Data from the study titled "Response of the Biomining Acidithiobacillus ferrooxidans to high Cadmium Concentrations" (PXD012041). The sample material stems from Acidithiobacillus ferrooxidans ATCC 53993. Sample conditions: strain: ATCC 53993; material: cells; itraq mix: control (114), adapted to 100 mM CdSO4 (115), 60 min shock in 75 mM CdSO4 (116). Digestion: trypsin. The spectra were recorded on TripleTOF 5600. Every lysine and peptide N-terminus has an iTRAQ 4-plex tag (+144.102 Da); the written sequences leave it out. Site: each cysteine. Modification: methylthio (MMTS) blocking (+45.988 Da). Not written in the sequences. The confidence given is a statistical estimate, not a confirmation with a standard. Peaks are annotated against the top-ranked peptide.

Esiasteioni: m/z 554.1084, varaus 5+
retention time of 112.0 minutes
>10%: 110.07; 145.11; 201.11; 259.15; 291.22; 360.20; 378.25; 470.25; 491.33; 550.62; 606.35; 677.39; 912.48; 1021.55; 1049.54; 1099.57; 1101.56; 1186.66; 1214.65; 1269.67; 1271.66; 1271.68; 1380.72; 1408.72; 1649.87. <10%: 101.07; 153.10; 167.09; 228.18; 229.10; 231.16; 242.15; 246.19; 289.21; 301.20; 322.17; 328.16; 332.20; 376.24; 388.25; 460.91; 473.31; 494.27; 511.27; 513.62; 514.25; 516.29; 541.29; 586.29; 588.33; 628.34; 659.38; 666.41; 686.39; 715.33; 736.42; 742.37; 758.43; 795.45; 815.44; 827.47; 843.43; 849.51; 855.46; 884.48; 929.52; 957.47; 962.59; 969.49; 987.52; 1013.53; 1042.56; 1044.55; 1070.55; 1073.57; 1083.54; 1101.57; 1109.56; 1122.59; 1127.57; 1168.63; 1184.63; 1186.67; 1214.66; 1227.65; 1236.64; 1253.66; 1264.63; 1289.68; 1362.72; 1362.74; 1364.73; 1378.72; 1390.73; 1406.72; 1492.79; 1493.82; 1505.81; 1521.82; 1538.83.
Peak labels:
291.22  y_1 +K
378.25  y_2 +S
491.33  y_3 +L
606.35  y_4 +D
677.39  y_5 +A
259.15  b_1 +N
360.20  b_2 +T
586.29  b_4 +PE
715.33  b_5 +E
987.52  b_6 +K
494.27  b_6²⁺
1044.55  b_7 +G
1101.57  b_8 +G
1214.66  b_9 +I
1271.68  b_10 +G
1408.72  b_11 +H
470.25  b_11³⁺
1521.82  b_12 +I
1649.87  b_13 +Q
550.62  b_13³⁺
588.33  b_14³⁺ +L
473.31  y_3-H2O
659.38  y_5-H2O
758.43  y_6-H2O
1083.54  b_8-H2O
1253.66  b_10-H2O
1390.73  b_11-H2O
231.16  a_1
332.20  a_2
1073.57  a_8
1186.66  a_9
1493.82  a_12
229.10  PM internal
242.15  IQ internal
328.16  PMV internal
516.29  EKGG internal
628.34  PEEK internal
742.37  PEEKGG internal
110.07  imm H
Candidates:
  NTPEEKGGIGHIQLPMVADLSK, probability 0.99
PTMs: only the fixed ones; Calculated mass: 2765.5111 Da; Bonds covered: 18 of 21; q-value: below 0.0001; Protein's organism: Acidithiobacillus ferrooxidans; Observed mass: 2765.506 Da; Order not shown by the fragments: P3-E4, P15-V17